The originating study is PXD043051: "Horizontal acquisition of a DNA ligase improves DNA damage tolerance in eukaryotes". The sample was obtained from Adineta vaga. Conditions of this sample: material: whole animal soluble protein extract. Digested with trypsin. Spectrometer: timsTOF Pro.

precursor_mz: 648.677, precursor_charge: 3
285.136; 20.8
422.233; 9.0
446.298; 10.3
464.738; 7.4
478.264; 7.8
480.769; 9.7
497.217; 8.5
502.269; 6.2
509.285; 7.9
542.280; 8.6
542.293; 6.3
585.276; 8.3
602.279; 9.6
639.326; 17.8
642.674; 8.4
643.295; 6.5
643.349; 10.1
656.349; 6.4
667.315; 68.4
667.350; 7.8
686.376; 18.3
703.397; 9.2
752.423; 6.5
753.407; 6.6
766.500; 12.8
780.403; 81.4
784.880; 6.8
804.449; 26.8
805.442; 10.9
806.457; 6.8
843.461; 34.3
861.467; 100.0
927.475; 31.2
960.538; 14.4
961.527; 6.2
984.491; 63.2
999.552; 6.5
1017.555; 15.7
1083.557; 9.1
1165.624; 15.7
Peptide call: FHPDGIIFGVGTQESVIK, probability 99%
PTMs: none
Formula: C90H138N22O26
Intensity explained: 82%
Bonds covered: 10 of 17
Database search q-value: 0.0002
Peptide ends: one end was not made by the enzyme
Assignments:
y8: 861.467
b7: 780.403
b6: 667.315
b9: 984.491
y8-H2O: 843.461
b8: 927.475
y7: 804.449
b2: 285.136
y6-NH3: 686.376
a6: 639.326
y10: 1017.555
y9: 960.538
y4: 446.298
internal PDGIIF: 643.349
y9++: 480.769
y6: 703.397
b10: 1083.557
y8-H2O++: 422.233
b10++: 542.280
b4: 497.217
p-H2O+++: 642.674
y10++: 509.285
b15-NH3++: 784.880
y10-H2O: 999.552